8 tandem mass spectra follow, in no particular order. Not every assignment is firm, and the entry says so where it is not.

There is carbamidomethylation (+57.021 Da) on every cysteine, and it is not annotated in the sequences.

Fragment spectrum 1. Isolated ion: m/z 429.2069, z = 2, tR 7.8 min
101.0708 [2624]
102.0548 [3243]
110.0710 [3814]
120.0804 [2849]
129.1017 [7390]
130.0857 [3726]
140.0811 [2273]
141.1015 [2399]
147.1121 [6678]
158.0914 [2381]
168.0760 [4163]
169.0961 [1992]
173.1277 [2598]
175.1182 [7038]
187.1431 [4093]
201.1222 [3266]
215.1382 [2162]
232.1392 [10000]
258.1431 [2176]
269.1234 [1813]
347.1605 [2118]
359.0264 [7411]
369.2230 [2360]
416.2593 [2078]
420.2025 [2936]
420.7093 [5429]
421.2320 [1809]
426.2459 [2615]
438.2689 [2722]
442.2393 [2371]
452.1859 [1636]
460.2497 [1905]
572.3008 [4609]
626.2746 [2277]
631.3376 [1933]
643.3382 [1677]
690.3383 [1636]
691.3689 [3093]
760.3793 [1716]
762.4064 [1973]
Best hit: QGTE(-18.01)IDGR - doubtful, 35% / QGT(-18.01)EIDGR - doubtful, 20% / QGTEID(-18.01)GR - doubtful, 5%
Precursor neutral mass: 856.399 Da
Peak labels for the first candidate:
101.0708 [2624] a1
102.0548 [3243] unassigned
110.0710 [3814] unassigned
120.0804 [2849] unassigned
129.1017 [7390] unassigned
130.0857 [3726] unassigned
140.0811 [2273] unassigned
141.1015 [2399] unassigned
147.1121 [6678] unassigned
158.0914 [2381] a2
168.0760 [4163] b2-H2O
169.0961 [1992] unassigned
173.1277 [2598] unassigned
175.1182 [7038] y1
187.1431 [4093] unassigned
201.1222 [3266] unassigned
215.1382 [2162] unassigned
232.1392 [10000] y2
258.1431 [2176] unassigned
269.1234 [1813] b3-H2O
347.1605 [2118] unassigned
359.0264 [7411] unassigned
369.2230 [2360] unassigned
416.2593 [2078] unassigned
420.2025 [2936] parent-H2O++
420.7093 [5429] unassigned
421.2320 [1809] unassigned
426.2459 [2615] unassigned
438.2689 [2722] unassigned
442.2393 [2371] y4-H2O
452.1859 [1636] unassigned
460.2497 [1905] y4
572.3008 [4609] unassigned
626.2746 [2277] b6
631.3376 [1933] unassigned
643.3382 [1677] unassigned
690.3383 [1636] unassigned
691.3689 [3093] unassigned
760.3793 [1716] unassigned
762.4064 [1973] unassigned

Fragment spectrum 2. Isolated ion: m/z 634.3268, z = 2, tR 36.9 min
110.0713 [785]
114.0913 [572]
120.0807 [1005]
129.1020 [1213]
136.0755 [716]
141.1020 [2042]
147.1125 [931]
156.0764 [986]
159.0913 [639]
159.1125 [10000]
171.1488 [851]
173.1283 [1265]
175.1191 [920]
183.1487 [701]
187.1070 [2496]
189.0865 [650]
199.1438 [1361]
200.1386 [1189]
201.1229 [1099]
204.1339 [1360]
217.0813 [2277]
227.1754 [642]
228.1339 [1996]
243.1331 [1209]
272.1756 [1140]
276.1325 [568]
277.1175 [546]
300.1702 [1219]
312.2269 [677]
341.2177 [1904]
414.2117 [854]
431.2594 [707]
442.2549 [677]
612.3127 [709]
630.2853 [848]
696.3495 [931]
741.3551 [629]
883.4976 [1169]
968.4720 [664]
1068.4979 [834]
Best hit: IWNLEGVQTAH - fairly confident, 85%
Elemental formula: C57H86N16O17 | Precursor mass error: +2.6 ppm | Protein: Nucleoporin Nup37 (NUP37, Q8NFH4) | Precursor neutral mass: 1266.639 Da
Peak labels:
110.0713 [785] imm H
114.0913 [572] unassigned
120.0807 [1005] unassigned
129.1020 [1213] unassigned
136.0755 [716] unassigned
141.1020 [2042] unassigned
147.1125 [931] unassigned
156.0764 [986] y1
159.0913 [639] imm W
159.1125 [10000] unassigned
171.1488 [851] unassigned
173.1283 [1265] unassigned
175.1191 [920] unassigned
183.1487 [701] unassigned
187.1070 [2496] unassigned
189.0865 [650] unassigned
199.1438 [1361] unassigned
200.1386 [1189] unassigned
201.1229 [1099] unassigned
204.1339 [1360] unassigned
217.0813 [2277] unassigned
227.1754 [642] unassigned
228.1339 [1996] unassigned
243.1331 [1209] unassigned
272.1756 [1140] a2
276.1325 [568] unassigned
277.1175 [546] unassigned
300.1702 [1219] b2
312.2269 [677] unassigned
341.2177 [1904] unassigned
414.2117 [854] b3
431.2594 [707] unassigned
442.2549 [677] unassigned
612.3127 [709] y6
630.2853 [848] unassigned
696.3495 [931] unassigned
741.3551 [629] y7
883.4976 [1169] unassigned
968.4720 [664] y9
1068.4979 [834] unassigned

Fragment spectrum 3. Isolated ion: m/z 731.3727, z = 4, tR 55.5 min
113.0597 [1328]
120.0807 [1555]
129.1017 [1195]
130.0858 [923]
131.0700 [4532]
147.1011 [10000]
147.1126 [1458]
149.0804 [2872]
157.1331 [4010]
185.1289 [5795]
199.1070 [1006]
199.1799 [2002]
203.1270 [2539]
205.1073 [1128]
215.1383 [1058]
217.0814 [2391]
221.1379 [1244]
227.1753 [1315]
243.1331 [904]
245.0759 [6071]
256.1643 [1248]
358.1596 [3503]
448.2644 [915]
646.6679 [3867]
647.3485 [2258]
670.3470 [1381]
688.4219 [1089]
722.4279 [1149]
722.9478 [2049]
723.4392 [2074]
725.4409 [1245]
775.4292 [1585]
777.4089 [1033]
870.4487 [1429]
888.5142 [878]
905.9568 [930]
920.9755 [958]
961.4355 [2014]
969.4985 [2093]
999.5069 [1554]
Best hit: DELILEGNDIELVSNSAALIQQATTVK plus a potassium ion in place of a proton (+37.956 Da), site not determined - tentative, 40%
Precursor neutral mass: 2921.462 Da
Peak labels:
113.0597 [1328] unassigned
120.0807 [1555] unassigned
129.1017 [1195] y1-H2O
130.0858 [923] y1-NH3
131.0700 [4532] unassigned
147.1011 [10000] unassigned
147.1126 [1458] y1
149.0804 [2872] unassigned
157.1331 [4010] unassigned
185.1289 [5795] unassigned
199.1070 [1006] unassigned
199.1799 [2002] unassigned
203.1270 [2539] unassigned
205.1073 [1128] unassigned
215.1383 [1058] unassigned
217.0814 [2391] a2
221.1379 [1244] unassigned
227.1753 [1315] unassigned
243.1331 [904] unassigned
245.0759 [6071] b2
256.1643 [1248] int. AAL
358.1596 [3503] b3
448.2644 [915] unassigned
646.6679 [3867] unassigned
647.3485 [2258] unassigned
670.3470 [1381] unassigned
688.4219 [1089] unassigned
722.4279 [1149] unassigned
722.9478 [2049] unassigned
723.4392 [2074] unassigned
725.4409 [1245] unassigned
775.4292 [1585] y7
777.4089 [1033] unassigned
870.4487 [1429] unassigned
888.5142 [878] y8
905.9568 [930] unassigned
920.9755 [958] unassigned
961.4355 [2014] unassigned
969.4985 [2093] unassigned
999.5069 [1554] unassigned

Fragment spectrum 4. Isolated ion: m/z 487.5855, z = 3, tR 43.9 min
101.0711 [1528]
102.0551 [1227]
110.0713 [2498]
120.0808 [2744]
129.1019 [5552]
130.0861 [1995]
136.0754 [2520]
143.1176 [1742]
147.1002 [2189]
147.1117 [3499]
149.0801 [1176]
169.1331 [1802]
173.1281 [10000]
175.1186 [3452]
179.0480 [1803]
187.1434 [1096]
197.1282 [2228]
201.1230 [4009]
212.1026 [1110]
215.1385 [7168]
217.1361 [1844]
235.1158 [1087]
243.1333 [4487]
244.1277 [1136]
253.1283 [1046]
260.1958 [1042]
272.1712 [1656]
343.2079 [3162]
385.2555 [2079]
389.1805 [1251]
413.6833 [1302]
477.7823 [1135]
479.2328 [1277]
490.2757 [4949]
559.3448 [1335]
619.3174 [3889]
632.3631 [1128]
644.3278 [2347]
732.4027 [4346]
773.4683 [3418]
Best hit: IMDKN(+0.98)TLGSDLPR - tentative, 55%
Precursor neutral mass: 1459.735 Da
Peak labels:
101.0711 [1528] unassigned
102.0551 [1227] unassigned
110.0713 [2498] unassigned
120.0808 [2744] unassigned
129.1019 [5552] unassigned
130.0861 [1995] unassigned
136.0754 [2520] unassigned
143.1176 [1742] unassigned
147.1002 [2189] unassigned
147.1117 [3499] unassigned
149.0801 [1176] unassigned
169.1331 [1802] unassigned
173.1281 [10000] unassigned
175.1186 [3452] y1
179.0480 [1803] unassigned
187.1434 [1096] unassigned
197.1282 [2228] unassigned
201.1230 [4009] unassigned
212.1026 [1110] unassigned
215.1385 [7168] unassigned
217.1361 [1844] a2
235.1158 [1087] unassigned
243.1333 [4487] unassigned
244.1277 [1136] unassigned
253.1283 [1046] unassigned
260.1958 [1042] unassigned
272.1712 [1656] y2
343.2079 [3162] unassigned
385.2555 [2079] y3
389.1805 [1251] unassigned
413.6833 [1302] unassigned
477.7823 [1135] unassigned
479.2328 [1277] unassigned
490.2757 [4949] unassigned
559.3448 [1335] unassigned
619.3174 [3889] unassigned
632.3631 [1128] unassigned
644.3278 [2347] y6
732.4027 [4346] unassigned
773.4683 [3418] unassigned

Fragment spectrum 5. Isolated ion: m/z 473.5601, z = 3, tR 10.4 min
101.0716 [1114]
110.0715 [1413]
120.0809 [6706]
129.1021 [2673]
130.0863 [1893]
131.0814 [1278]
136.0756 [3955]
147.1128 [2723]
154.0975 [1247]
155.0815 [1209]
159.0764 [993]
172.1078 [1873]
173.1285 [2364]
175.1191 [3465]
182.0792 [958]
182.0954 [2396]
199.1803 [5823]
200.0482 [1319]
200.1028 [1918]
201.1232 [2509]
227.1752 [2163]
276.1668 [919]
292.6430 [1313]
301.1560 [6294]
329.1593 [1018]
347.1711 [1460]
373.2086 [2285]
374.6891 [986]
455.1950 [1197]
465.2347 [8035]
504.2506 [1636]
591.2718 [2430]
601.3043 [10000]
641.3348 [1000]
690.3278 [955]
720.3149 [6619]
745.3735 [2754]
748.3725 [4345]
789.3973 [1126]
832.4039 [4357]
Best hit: NNEGSYLAHTQGK - tentative, 55%
Precursor neutral mass: 1417.658 Da
Peak labels:
101.0716 [1114] imm Q
110.0715 [1413] imm H
120.0809 [6706] unassigned
129.1021 [2673] y1-H2O
130.0863 [1893] y1-NH3
131.0814 [1278] unassigned
136.0756 [3955] imm Y
147.1128 [2723] y1
154.0975 [1247] unassigned
155.0815 [1209] unassigned
159.0764 [993] unassigned
172.1078 [1873] unassigned
173.1285 [2364] unassigned
175.1191 [3465] unassigned
182.0792 [958] unassigned
182.0954 [2396] unassigned
199.1803 [5823] unassigned
200.0482 [1319] unassigned
200.1028 [1918] unassigned
201.1232 [2509] unassigned
227.1752 [2163] unassigned
276.1668 [919] unassigned
292.6430 [1313] unassigned
301.1560 [6294] unassigned
329.1593 [1018] unassigned
347.1711 [1460] unassigned
373.2086 [2285] unassigned
374.6891 [986] unassigned
455.1950 [1197] unassigned
465.2347 [8035] unassigned
504.2506 [1636] unassigned
591.2718 [2430] unassigned
601.3043 [10000] unassigned
641.3348 [1000] y6
690.3278 [955] unassigned
720.3149 [6619] unassigned
745.3735 [2754] unassigned
748.3725 [4345] unassigned
789.3973 [1126] unassigned
832.4039 [4357] unassigned

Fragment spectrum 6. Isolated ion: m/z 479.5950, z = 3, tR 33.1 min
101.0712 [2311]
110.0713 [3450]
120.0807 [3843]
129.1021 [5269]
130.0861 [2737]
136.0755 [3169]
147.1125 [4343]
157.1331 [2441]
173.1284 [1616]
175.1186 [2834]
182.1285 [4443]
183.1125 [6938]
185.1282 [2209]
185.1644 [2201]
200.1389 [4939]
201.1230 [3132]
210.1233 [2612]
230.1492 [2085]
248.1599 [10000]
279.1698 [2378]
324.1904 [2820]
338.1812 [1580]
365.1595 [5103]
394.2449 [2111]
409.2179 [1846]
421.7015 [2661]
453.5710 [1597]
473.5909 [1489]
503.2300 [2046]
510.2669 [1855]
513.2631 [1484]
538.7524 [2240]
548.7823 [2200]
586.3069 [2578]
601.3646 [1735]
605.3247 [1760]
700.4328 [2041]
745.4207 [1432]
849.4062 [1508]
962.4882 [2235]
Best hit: QVLALQSQLADTK plus a sodium ion in place of a proton (+21.982 Da), site not determined - tentative, 40%
Precursor neutral mass: 1435.763 Da
Peak labels:
101.0712 [2311] a1
110.0713 [3450] unassigned
120.0807 [3843] unassigned
129.1021 [5269] y1-H2O
130.0861 [2737] y1-NH3
136.0755 [3169] unassigned
147.1125 [4343] y1
157.1331 [2441] unassigned
173.1284 [1616] unassigned
175.1186 [2834] unassigned
182.1285 [4443] unassigned
183.1125 [6938] unassigned
185.1282 [2209] unassigned
185.1644 [2201] unassigned
200.1389 [4939] a2
201.1230 [3132] unassigned
210.1233 [2612] b2-H2O
230.1492 [2085] y2-H2O
248.1599 [10000] y2
279.1698 [2378] unassigned
324.1904 [2820] b3-NH3
338.1812 [1580] unassigned
365.1595 [5103] unassigned
394.2449 [2111] b4-H2O
409.2179 [1846] unassigned
421.7015 [2661] unassigned
453.5710 [1597] unassigned
473.5909 [1489] parent-H2O+++
503.2300 [2046] unassigned
510.2669 [1855] unassigned
513.2631 [1484] y9++
538.7524 [2240] unassigned
548.7823 [2200] y10++
586.3069 [2578] unassigned
601.3646 [1735] unassigned
605.3247 [1760] y11++
700.4328 [2041] unassigned
745.4207 [1432] unassigned
849.4062 [1508] unassigned
962.4882 [2235] unassigned

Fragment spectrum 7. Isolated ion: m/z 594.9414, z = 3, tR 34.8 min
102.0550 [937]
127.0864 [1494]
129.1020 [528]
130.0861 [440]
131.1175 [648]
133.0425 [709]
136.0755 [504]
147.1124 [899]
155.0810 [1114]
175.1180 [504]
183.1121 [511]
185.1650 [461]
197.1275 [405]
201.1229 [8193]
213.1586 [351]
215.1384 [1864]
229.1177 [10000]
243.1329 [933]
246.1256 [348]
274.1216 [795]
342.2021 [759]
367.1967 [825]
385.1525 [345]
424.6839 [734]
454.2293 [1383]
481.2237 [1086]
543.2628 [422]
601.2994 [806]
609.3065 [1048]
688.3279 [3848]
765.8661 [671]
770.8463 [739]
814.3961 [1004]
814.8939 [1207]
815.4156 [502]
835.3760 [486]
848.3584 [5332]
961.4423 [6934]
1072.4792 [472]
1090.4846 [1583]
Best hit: no peptide assigned
Precursor neutral mass: 1781.802 Da

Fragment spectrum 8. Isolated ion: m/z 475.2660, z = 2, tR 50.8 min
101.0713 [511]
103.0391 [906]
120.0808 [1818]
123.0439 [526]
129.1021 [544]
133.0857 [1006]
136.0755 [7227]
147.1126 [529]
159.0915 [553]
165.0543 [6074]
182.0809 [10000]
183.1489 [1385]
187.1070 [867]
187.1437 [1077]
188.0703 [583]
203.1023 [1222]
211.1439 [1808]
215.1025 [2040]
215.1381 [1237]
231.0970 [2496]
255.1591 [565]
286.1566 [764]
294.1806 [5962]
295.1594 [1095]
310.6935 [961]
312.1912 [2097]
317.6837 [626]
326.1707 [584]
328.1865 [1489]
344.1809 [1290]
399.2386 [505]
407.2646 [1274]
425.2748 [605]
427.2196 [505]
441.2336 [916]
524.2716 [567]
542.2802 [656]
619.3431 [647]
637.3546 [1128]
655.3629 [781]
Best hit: TELPLTLY - confident, 98%
Elemental formula: C45H72N8O14 | Precursor mass error: +0.7 ppm | Protein: Glutamate-rich WD repeat-containing protein 1 (GRWD1, Q9BQ67) | Precursor neutral mass: 948.517 Da
Peak labels:
101.0713 [511] unassigned
103.0391 [906] unassigned
120.0808 [1818] unassigned
123.0439 [526] unassigned
129.1021 [544] unassigned
133.0857 [1006] unassigned
136.0755 [7227] imm Y
147.1126 [529] unassigned
159.0915 [553] unassigned
165.0543 [6074] unassigned
182.0809 [10000] y1
183.1489 [1385] int. LP-CO
187.1070 [867] unassigned
187.1437 [1077] int. LT-CO
188.0703 [583] unassigned
203.1023 [1222] a2
211.1439 [1808] int. LP
215.1025 [2040] unassigned
215.1381 [1237] int. LT
231.0970 [2496] b2
255.1591 [565] unassigned
286.1566 [764] unassigned
294.1806 [5962] int. PLT-H2O
295.1594 [1095] unassigned
310.6935 [961] unassigned
312.1912 [2097] int. PLT
317.6837 [626] unassigned
326.1707 [584] b3-H2O
328.1865 [1489] unassigned
344.1809 [1290] b3
399.2386 [505] unassigned
407.2646 [1274] unassigned
425.2748 [605] int. LPLT
427.2196 [505] unassigned
441.2336 [916] b4
524.2716 [567] unassigned
542.2802 [656] unassigned
619.3431 [647] unassigned
637.3546 [1128] b6-H2O
655.3629 [781] b6

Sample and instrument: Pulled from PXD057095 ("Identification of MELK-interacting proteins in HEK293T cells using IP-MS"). The biological material was derived from Homo sapiens. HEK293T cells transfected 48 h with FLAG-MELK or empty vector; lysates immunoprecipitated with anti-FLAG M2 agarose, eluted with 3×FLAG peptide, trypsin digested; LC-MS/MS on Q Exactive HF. Conditions of this sample: strain: HEK293T; material: cell lysate; extract: anti-FLAG immunoprecipitate, 3×FLAG peptide eluate; time: 48 h after transfection. Protein cleavage by trypsin. Spectra from Q Exactive HF, fragmentation method HCD.